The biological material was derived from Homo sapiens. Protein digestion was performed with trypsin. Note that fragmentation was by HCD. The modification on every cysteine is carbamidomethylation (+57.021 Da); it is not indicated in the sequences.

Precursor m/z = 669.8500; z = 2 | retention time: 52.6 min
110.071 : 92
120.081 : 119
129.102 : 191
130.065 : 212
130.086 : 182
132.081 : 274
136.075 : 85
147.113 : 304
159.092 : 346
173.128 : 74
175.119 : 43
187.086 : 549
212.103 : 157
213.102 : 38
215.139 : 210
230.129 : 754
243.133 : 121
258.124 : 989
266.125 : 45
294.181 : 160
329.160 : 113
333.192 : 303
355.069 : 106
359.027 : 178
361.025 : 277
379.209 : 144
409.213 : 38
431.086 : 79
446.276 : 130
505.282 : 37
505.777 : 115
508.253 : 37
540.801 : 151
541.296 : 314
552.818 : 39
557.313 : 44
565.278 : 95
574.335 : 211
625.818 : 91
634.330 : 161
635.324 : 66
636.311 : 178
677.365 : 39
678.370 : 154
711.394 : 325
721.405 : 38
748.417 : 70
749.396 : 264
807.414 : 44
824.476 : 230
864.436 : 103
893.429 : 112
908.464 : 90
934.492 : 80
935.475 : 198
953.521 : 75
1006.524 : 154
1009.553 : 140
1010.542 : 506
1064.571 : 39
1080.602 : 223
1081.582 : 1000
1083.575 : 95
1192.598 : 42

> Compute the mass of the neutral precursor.
Take the m/z, subtract 1.00728, multiply what remains by 2, and you get 1337.685 Da.

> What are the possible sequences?
  AWAGQ[+0.9840]LHQLWK - 0.99

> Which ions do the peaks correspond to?
* 110.071 = immonium H
* 129.102 = y(1)-H2O
* 130.086 = y(1)-NH3
* 147.113 = y(1)
* 159.092 = immonium W
* 215.139 = internal Q[+0.9840]L-CO
* 230.129 = a(2)
* 243.133 = internal Q[+0.9840]L
* 258.124 = b(2)
* 266.125 = internal HQ
* 329.160 = b(3)
* 333.192 = y(2)
* 379.209 = internal LHQ
* 446.276 = y(3)
* 505.777 = y(8)++
* 508.253 = internal Q[+0.9840]LHQ
* 541.296 = y(9)++
* 557.313 = y(4)-NH3
* 574.335 = y(4)
* 625.818 = y(10)-NH3++
* 634.330 = y(10)++
* 711.394 = y(5)
* 824.476 = y(6)
* 893.429 = b(8)
* 953.521 = y(7)
* 1006.524 = b(9)
* 1010.542 = y(8)
* 1081.582 = y(9)
* 1192.598 = b(10)

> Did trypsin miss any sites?
No, none.

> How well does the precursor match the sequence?
The error is -1.9 ppm, given a calculated m/z of 669.8513.

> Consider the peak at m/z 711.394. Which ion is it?
m/z 711.394 = y(5); the last 5 residues (HQLWK), charge 1+.